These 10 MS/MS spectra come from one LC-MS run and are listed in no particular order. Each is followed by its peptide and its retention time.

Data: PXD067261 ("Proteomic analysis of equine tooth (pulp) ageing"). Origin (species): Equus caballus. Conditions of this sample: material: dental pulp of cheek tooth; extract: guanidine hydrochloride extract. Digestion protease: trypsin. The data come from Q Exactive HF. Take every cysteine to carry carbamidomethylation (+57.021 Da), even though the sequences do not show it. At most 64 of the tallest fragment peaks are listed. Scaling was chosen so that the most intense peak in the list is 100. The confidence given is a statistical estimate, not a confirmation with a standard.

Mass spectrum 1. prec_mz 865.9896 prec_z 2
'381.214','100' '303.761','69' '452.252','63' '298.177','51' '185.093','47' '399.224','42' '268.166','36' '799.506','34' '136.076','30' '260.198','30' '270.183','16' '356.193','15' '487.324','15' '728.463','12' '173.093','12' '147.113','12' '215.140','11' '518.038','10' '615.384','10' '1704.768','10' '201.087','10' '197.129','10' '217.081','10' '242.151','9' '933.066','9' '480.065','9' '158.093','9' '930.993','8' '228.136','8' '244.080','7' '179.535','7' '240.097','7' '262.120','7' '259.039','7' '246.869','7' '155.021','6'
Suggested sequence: [Acetyl]-AALTAESFVALQNLLK
Confidence: 99%
Marked peaks: 147.113 y1, 173.093 internal-TA, 185.093 b2, 197.129 internal-LT-H2O, 201.087 internal-AE, 215.140 internal-LT, 217.081 internal-ES, 228.136 internal-NL, 242.151 internal-LQ, 260.198 y2, 270.183 a3, 298.177 b3, 356.193 internal-LQN, 381.214 b4-H2O, 399.224 b4, 452.252 b5-H2O, 487.324 y4, 615.384 y5, 728.463 y6, 799.506 y7
Retention time: 98.2 min

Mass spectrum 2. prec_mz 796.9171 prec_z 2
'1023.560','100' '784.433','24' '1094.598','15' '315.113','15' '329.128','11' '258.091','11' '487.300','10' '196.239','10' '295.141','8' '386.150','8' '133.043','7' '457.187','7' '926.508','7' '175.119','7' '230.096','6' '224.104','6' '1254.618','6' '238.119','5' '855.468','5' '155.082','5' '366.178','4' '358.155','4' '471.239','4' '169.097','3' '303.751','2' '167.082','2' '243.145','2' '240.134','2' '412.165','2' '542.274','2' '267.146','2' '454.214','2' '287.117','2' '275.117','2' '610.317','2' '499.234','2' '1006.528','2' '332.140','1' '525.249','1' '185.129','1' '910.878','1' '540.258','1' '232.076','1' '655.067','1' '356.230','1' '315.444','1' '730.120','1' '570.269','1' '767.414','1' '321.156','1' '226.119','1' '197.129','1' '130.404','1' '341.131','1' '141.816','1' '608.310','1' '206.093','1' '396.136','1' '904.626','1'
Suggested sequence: LAGPCAPAAPAEAGLAR
Confidence: 99%
Marked peaks: 133.043 imm(C(cam)), 155.082 internal-GP, 169.097 internal-AP, 175.119 y1, 185.129 b2, 226.119 internal-AGP, 230.096 internal-PC-CO, 232.076 internal-CA, 240.134 internal-APA, 258.091 internal-PC, 315.113 internal-GPC, 329.128 internal-PCA, 386.150 internal-AGPC, 471.239 a5, 487.300 y5, 499.234 b5, 542.274 a6, 570.269 b6, 784.433 y8, 855.468 y9, 926.508 y10, 1006.528 y11-NH3, 1023.560 y11, 1094.598 y12, 1254.618 y13
Retention time: 41.3 min

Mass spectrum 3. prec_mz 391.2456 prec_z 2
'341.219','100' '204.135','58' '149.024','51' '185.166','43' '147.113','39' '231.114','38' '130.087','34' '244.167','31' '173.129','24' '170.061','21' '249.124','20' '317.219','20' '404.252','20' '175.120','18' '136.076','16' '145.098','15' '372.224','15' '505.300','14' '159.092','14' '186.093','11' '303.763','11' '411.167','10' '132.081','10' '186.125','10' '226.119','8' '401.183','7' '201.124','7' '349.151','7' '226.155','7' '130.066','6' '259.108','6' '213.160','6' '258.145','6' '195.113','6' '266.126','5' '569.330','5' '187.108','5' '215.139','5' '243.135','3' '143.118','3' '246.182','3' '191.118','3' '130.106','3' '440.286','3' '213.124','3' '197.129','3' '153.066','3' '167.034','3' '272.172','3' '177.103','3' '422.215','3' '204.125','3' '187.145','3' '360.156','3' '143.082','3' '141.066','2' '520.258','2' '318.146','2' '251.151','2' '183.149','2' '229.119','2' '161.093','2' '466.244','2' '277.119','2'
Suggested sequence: VIEVPPK
Confidence: 98%
Marked peaks: 130.087 y1-NH3, 147.113 y1, 185.166 a2, 213.160 b2, 226.155 y2-H2O, 244.167 y2, 341.219 y3, 440.286 y4, 569.330 y5
Retention time: 29.5 min

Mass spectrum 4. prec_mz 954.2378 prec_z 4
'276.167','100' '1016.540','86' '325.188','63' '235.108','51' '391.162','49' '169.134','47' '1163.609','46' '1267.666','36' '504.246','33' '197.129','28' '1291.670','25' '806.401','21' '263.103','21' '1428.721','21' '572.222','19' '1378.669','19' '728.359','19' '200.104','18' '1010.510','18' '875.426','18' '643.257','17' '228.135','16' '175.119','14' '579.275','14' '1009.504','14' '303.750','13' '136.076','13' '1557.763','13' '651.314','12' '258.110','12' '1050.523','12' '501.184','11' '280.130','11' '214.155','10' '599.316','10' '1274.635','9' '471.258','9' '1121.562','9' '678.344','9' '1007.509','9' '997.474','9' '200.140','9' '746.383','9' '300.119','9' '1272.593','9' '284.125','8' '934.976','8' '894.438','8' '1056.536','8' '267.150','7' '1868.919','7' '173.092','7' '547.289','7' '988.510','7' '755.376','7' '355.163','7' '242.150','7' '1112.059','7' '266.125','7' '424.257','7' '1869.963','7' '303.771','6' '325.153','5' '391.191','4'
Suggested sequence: DFQLFKDGVAQEPVQVGSPTIEHQFPLGAVTSDTR
Confidence: 99%
Marked peaks: 169.134 internal-PV-CO, 175.119 y1, 197.129 internal-PV, 200.104 internal-AQ, 200.140 internal-VQ-CO, 214.155 internal-QL-CO, 228.135 internal-VQ, 235.108 a2, 242.150 internal-QL, 258.110 internal-QE, 263.103 b2, 266.125 internal-HQ, 276.167 y2, 325.188 internal-PVQ, 355.163 internal-QEP, 391.162 b3, 391.191 y3, 424.257 internal-PVQV, 504.246 b4, 579.275 y5, 651.314 b5, 678.344 y6, 806.401 y8, 894.438 b7, 934.976 y17^2, 1016.540 y10, 1050.523 b9, 1056.536 y20^2, 1112.059 y21-NH3^2, 1121.562 b10, 1163.609 y11, 1274.635 y12-NH3, 1291.670 y12, 1378.669 b12, 1428.721 y13, 1557.763 y14
Retention time: 68.8 min

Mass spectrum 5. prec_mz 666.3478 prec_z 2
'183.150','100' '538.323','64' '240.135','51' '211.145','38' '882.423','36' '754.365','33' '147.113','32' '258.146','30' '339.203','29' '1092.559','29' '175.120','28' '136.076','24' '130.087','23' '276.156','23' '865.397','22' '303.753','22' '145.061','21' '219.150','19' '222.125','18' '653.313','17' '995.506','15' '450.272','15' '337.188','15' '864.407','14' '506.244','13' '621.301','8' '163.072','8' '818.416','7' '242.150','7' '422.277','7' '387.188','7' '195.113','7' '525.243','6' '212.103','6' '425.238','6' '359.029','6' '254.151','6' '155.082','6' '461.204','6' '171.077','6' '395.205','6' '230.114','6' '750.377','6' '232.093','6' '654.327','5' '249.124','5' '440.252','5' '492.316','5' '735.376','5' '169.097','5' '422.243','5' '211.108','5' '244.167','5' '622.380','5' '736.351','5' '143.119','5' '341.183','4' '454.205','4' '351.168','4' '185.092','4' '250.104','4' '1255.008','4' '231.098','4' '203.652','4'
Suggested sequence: [Gln->pyro-Glu]-QKPIQTFTEEK
Confidence: 99%
Marked peaks: 130.087 y1-NH3, 147.113 y1, 183.150 internal-PI-CO, 211.145 internal-PI, 212.103 internal-QT-H2O, 222.125 b2-H2O, 230.114 internal-QT, 231.098 internal-TE, 240.135 b2, 242.150 internal-IQ, 249.124 internal-TF, 258.146 y2-H2O, 276.156 y2, 337.188 b3, 339.203 internal-PIQ, 387.188 y3-H2O, 422.277 a4, 440.252 internal-PIQT, 450.272 b4, 506.244 y4, 653.313 y5, 736.351 y6-H2O, 754.365 y6, 864.407 y7-H2O, 865.397 y7-NH3, 882.423 y7, 995.506 y8, 1092.559 y9
Retention time: 36.9 min

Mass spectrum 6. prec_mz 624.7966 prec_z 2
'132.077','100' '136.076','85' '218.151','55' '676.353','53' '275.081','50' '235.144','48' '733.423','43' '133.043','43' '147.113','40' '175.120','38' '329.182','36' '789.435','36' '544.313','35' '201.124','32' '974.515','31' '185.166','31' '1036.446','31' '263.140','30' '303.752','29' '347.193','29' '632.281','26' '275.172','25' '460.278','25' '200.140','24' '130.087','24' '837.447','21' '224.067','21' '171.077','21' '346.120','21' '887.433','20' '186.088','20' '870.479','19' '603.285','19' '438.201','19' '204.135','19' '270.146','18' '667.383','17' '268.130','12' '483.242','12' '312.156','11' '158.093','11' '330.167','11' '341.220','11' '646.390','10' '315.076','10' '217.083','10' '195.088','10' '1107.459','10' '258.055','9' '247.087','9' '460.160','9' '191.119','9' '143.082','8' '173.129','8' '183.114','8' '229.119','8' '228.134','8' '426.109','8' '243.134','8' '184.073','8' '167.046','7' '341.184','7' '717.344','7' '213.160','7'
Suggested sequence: NCGQISEIEAK
Confidence: 90%
Marked peaks: 130.087 y1-NH3, 133.043 imm(C(cam)), 147.113 y1, 200.140 y2-H2O, 201.124 y2-NH3, 218.151 y2, 247.087 a2, 258.055 b2-NH3, 275.081 b2, 315.076 b3-NH3, 329.182 y3-H2O, 330.167 y3-NH3, 346.120 internal-CGQ, 347.193 y3, 460.160 b4, 460.278 y4, 676.353 y6, 789.435 y7, 974.515 y9
Retention time: 29.3 min

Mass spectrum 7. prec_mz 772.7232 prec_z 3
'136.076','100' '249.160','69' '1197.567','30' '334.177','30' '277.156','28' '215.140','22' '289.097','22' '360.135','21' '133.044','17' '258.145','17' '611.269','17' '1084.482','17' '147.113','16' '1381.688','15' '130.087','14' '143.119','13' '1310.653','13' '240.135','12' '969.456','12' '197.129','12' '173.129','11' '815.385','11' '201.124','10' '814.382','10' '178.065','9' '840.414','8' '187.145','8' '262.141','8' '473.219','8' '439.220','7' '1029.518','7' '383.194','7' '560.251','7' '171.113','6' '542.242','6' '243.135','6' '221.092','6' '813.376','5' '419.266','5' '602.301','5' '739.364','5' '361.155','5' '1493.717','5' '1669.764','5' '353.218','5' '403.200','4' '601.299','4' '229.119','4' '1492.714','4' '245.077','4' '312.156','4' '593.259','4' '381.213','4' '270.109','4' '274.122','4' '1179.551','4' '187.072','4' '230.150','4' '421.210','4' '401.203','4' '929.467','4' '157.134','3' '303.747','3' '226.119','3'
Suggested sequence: LYGISLCQAILDETKGDYEK
Confidence: 99%
Marked peaks: 130.087 y1-NH3, 133.044 imm(C(cam)), 136.076 imm(Y), 143.119 internal-GI-CO, 147.113 y1, 171.113 internal-GI, 173.129 internal-IS-CO, 201.124 internal-IS, 221.092 internal-YG, 229.119 internal-LD, 230.150 internal-TK, 245.077 internal-DE, 249.160 a2, 258.145 y2-H2O, 274.122 internal-LC, 277.156 b2, 289.097 internal-CQ, 334.177 b3, 360.135 internal-CQA, 361.155 internal-SLC, 421.210 y3-H2O, 439.220 y3, 473.219 internal-LCQA, 593.259 y5-H2O, 611.269 y5, 739.364 y6, 840.414 y7, 969.456 y8, 1084.482 y9, 1179.551 y10-H2O, 1197.567 y10, 1310.653 y11, 1381.688 y12, 1492.714 y13-NH3, 1493.717 y13-NH3+i
Retention time: 66.1 min

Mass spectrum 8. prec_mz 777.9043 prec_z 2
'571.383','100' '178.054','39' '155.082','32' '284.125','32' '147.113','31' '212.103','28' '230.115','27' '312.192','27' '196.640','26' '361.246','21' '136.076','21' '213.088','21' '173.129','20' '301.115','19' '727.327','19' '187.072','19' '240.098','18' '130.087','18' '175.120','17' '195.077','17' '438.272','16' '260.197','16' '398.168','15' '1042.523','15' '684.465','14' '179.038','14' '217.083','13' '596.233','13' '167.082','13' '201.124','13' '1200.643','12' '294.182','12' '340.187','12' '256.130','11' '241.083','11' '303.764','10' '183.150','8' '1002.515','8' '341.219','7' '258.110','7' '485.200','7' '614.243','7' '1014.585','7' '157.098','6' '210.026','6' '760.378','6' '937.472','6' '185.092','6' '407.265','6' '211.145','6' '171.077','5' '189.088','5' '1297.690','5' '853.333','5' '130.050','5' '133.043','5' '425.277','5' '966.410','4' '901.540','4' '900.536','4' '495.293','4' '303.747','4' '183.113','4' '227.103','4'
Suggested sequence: QEPGENSEIPLTLK
Confidence: 99%
Marked peaks: 130.087 y1-NH3, 147.113 y1, 230.115 a2, 240.098 b2-H2O, 241.083 b2-NH3, 258.110 b2, 260.197 y2, 284.125 internal-EPG, 294.182 internal-PLT-H2O, 301.115 internal-GEN, 312.192 internal-PLT, 340.187 internal-EIP, 361.246 y3, 398.168 internal-PGEN, 407.265 y7^2, 425.277 internal-IPLT, 485.200 internal-PGENS, 571.383 y5, 614.243 internal-PGENSE, 684.465 y6, 853.333 b8-H2O, 900.536 y8, 901.540 y8+i, 966.410 b9-H2O, 1014.585 y9, 1200.643 y11, 1297.690 y12
Retention time: 46.8 min

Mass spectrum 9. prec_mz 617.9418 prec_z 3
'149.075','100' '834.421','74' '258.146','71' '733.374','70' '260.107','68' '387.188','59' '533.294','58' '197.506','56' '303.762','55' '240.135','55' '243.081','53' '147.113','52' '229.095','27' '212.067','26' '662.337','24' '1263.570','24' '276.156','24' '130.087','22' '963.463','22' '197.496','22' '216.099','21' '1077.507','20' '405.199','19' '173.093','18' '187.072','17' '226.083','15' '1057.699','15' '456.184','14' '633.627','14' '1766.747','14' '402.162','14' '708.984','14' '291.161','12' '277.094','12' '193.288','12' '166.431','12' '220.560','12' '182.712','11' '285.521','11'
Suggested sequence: MQNNTGENETAEKEEK
Confidence: 99%
Marked peaks: 130.087 y1-NH3, 147.113 y1, 173.093 internal-TA, 187.072 internal-GE, 216.099 internal-NT, 229.095 internal-NN, 243.081 b2-NH3, 258.146 y2-H2O, 260.107 b2, 276.156 y2, 387.188 y3-H2O, 402.162 internal-NTGE, 405.199 y3, 533.294 y4, 662.337 y5, 733.374 y6, 834.421 y7, 963.463 y8, 1077.507 y9, 1263.570 y11
Retention time: 16.9 min

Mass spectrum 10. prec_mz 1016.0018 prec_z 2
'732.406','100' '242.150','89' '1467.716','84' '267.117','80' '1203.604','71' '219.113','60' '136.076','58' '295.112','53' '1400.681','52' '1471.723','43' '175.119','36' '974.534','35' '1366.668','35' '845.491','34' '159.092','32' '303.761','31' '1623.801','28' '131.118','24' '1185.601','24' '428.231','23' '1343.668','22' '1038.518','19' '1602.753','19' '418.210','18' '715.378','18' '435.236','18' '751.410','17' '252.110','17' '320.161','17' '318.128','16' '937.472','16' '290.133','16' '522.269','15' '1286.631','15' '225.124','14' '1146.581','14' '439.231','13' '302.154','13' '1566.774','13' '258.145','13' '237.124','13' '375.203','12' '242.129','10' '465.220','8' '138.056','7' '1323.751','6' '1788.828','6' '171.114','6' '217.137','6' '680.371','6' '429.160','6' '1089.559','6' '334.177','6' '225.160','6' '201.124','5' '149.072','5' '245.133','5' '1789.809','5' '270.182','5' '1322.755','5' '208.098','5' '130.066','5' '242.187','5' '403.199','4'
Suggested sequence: YMIGVTYGGDEIPLSPYR
Confidence: 99%
Marked peaks: 136.076 imm(Y), 171.114 internal-IG, 175.119 y1, 201.124 internal-VT, 217.137 internal-MI-CO, 245.133 internal-MI, 258.145 internal-GVT, 267.117 a2, 270.182 internal-IGV, 295.112 b2, 302.154 internal-MIG, 418.210 y3-NH3, 435.236 y3, 465.220 b4, 522.269 y4, 715.378 y6-NH3, 732.406 y6, 845.491 y7, 974.534 y8, 1089.559 y9, 1146.581 y10, 1185.601 y11-H2O, 1203.604 y11, 1366.668 y12, 1467.716 y13, 1566.774 y14, 1623.801 y15
Retention time: 65.6 min